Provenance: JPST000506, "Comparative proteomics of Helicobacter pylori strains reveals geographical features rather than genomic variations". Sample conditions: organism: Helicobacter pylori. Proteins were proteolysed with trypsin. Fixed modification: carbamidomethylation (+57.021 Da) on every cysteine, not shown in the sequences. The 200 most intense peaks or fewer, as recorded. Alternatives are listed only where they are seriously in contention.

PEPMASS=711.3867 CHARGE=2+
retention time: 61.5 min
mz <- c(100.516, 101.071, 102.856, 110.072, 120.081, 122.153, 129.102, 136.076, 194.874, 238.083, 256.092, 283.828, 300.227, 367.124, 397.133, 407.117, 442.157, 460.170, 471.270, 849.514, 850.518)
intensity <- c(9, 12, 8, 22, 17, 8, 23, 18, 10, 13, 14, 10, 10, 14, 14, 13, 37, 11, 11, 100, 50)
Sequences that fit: {"ESENIPPLPLNAK": "weak"}
Precursor neutral mass: 1420.759 Da
Ions assigned:
y8: 849.514
b4: 460.170
y1-H2O: 129.102
b4-H2O: 442.157
y8 iso1: 850.518